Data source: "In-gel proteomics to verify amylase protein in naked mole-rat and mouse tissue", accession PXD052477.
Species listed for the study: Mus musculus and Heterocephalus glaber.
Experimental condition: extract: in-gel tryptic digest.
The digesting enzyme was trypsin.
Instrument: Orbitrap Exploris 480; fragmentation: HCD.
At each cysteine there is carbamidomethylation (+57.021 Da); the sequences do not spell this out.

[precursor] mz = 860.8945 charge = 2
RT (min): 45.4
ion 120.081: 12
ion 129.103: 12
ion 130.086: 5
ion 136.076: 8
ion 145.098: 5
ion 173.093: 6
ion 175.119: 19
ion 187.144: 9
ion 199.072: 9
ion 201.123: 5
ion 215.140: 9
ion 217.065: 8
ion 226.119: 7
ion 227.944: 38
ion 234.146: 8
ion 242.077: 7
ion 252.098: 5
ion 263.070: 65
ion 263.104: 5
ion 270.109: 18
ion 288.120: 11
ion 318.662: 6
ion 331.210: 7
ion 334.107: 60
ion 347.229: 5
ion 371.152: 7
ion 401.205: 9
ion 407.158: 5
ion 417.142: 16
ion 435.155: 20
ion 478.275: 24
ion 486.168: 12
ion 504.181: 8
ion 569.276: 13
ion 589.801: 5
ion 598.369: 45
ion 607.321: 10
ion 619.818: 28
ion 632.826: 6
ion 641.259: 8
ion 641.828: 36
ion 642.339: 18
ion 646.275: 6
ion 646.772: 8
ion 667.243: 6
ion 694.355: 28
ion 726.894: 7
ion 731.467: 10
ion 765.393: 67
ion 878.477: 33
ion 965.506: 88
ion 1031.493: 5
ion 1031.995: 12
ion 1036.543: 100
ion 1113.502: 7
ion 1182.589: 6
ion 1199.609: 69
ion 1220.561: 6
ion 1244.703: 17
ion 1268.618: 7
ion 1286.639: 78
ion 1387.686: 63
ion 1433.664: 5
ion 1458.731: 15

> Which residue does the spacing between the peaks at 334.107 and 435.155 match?
Here the gap is 101.048, a match for threonine (T) with its residue mass of 101.048.

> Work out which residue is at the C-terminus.
R = arginine.

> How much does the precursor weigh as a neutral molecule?
1719.774 Da; that is (m/z − 1.00728) times 2.

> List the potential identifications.
M(ox)DATSYASIASEFGVR 0.99

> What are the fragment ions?
175.12: y1, 331.21: y3, 478.28: y4, 607.32: y5, 694.36: y6, 765.39: y7, 878.48: y8, 965.51: y9, 1036.54: y10, 1199.61: y11, 1286.64: y12, 1387.69: y13, 1458.73: y14, 263.07: b2, 334.11: b3, 435.16: b4, 1182.59: y11-NH3, 1268.62: y12-H2O, 199.07: b2-CH4SO, 270.11: b3-CH4SO, 417.14: b4-H2O, 504.18: b5-H2O, 667.24: b6-H2O, 407.16: a4, 145.10: internal AT-CO, 173.09: internal AT, 201.12: internal SI, 288.12: internal DAT, 401.21: internal IASE, 120.08: F immonium, 136.08: Y immonium

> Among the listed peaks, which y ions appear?
y1, y3, y4, y5, y6, y7, y8, y9, y10, y11, y12, y13 and y14.

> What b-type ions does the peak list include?
b2, b3 and b4.

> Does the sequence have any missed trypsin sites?
Count: 0.